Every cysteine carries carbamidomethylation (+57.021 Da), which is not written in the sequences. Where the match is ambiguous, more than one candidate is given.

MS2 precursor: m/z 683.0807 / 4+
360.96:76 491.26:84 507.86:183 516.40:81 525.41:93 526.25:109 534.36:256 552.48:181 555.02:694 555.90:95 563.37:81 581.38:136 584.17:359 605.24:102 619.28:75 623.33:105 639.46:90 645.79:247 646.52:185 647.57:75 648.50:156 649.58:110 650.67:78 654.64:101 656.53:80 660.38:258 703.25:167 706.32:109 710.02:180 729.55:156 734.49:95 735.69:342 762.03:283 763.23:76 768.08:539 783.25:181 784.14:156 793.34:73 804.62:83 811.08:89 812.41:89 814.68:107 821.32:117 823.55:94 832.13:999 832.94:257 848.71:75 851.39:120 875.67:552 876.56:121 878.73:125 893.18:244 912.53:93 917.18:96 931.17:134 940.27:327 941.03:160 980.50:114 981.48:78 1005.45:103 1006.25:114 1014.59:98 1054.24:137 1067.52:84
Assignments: {"y12++": 710.02, "y14++": 832.13, "y14+++": 555.02, "y15++": 875.67, "y15+++": 584.17, "y16++": 940.27, "y17++": 1005.45, "y18++": 1054.24, "y19+++": 735.69, "y20+++": 768.08, "y22+++": 848.71, "b5": 526.25, "b6": 623.33, "b7++": 360.96, "b8": 851.39, "b9": 980.50, "b10": 1067.52, "b10++": 534.36, "b12++": 656.53, "b18++": 1006.25, "b6-H2O": 605.24, "y18+++ or b7-NH3": 703.25, "b9 13C": 981.48}
Call: GKNEPPPMESPFQGEDRNFSPQIK
How sure: 99%
PTMs: none; Formula: C119H181N33O39S; Calculated monoisotopic mass: 2728.2915 Da; Error: +0.8 ppm; Precursor neutral mass: 2728.294 Da; Order not fixed by the main ion series: G1-K2, N3-E4, P11-F12, Q13-N18, F19-K24

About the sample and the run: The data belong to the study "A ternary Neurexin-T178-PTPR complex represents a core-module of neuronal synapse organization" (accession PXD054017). Species listed for the study: Mus musculus and Rattus norvegicus. Sample conditions: material: brain membrane fraction; treatment: affinity purification with anti-NRX1-3; method: Orbitrap Elite, CID top10. The sample was digested using trypsin. How were the ions fragmented? By CID. The fragment scans are low resolution (about ±0.5 m/z).